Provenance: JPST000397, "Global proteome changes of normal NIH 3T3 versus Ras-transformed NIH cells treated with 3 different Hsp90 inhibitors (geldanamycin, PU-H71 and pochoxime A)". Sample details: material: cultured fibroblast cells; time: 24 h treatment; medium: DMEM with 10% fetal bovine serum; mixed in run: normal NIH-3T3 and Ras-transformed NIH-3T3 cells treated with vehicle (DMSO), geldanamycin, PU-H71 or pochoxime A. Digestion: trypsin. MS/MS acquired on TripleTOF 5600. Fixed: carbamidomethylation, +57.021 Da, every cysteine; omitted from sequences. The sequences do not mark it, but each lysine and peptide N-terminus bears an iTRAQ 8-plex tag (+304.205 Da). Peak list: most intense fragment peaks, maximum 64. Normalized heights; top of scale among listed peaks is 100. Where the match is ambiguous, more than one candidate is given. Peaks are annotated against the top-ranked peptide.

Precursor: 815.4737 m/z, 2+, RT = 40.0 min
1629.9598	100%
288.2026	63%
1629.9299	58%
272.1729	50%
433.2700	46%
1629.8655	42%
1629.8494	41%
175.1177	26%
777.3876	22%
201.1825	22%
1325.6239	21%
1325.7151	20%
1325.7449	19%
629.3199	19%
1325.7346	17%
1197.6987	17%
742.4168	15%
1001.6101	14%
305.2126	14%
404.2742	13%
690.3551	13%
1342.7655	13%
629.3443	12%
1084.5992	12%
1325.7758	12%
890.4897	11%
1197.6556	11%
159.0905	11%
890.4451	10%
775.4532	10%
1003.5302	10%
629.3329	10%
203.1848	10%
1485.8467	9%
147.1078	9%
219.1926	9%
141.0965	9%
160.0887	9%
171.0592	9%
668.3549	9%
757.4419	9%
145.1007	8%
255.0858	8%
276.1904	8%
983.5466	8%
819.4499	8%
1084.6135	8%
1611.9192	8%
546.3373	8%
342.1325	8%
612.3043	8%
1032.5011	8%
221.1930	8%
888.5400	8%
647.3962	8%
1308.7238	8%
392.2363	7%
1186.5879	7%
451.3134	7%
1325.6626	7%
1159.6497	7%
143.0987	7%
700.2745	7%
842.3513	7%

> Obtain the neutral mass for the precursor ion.
The expression (m/z − 1.00728) × 2 evaluates to 1628.933 Da.

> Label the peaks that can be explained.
[(175.1177, "y1"), (288.2026, "y2"), (305.2126, "whole tag"), (433.2700, "b1"), (612.3043, "y5-NH3"), (629.3199, "y5"), (647.3962, "b3"), (742.4168, "y6"), (757.4419, "b4-H2O"), (775.4532, "b4"), (888.5400, "b5"), (983.5466, "y8"), (1001.6101, "b6"), (1084.5992, "y9"), (1197.6987, "y10"), (1325.7346, "b9-NH3"), (1342.7655, "b9"), (1629.9299, "prec")]

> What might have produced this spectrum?
QITQLLPEDLR, 0.99

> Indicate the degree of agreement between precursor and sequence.
Calculation gives m/z 815.4775, hence an error of -4.6 ppm.

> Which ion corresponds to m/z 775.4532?
Ion b4 is the peak at m/z 775.4532: the first 4 residues (QITQ), charge 1+.